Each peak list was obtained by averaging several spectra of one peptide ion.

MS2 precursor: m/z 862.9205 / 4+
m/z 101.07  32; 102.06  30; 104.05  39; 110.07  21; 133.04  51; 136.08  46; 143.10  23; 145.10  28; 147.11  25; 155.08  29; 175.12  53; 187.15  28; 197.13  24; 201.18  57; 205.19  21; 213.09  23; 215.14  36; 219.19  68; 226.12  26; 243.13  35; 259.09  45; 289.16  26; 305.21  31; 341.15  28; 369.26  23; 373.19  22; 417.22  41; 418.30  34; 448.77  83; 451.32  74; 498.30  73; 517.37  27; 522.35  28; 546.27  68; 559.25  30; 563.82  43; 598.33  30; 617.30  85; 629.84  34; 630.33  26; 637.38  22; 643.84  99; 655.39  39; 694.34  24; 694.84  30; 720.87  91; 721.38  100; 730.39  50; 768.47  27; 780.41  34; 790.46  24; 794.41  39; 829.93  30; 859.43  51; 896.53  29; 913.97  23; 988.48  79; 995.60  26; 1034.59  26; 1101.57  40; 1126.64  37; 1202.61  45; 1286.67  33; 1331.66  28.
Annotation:
ion	m/z
b11++ isotope	721.38
b9++	643.84
b11++	720.87
y5	617.30
b6++	448.77
y8	988.48
b7++	498.30
y4	546.27
y1	175.12
y7	859.43
immonium C(cam)	133.04
y6	730.39
y10	1202.61
internal EE	259.09
b8++	563.82
y3	417.22
y9	1101.57
b12++	794.41
b4	655.39
immonium M	104.05
b8	1126.64
internal TL	215.14
internal LE	243.13
b9	1286.67
immonium Q	101.07
whole tag	305.21
immonium E	102.06
b13++	829.93
internal PGFAAD	559.25
b6	896.53
internal PG	155.08
internal TL-CO	187.15
y11	1331.66
b5	768.47
y2	289.16
b7	995.60
internal TL-H2O	197.13
b15-H2O++	913.97
internal PGFA	373.19
immonium H	110.07
Hits:
1) [+304.2054]-GVGHIQVMC[+57.0215]PGFAADC[+57.0215]LETLEEIAEQNR	very high
Calculated mass: 3447.6528 Da | Share of listed intensity explained: 70% | Bond coverage: 20 of 27 | Source protein: Ferrochelatase (hemH, P23871) | Position in protein: 258-285 | Protein's organism: Escherichia coli | Order not fixed by the main ion series: G1-H4, P10-G11, A14-L17

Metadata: Biological source: Escherichia coli. Peptide fragmentation: HCD.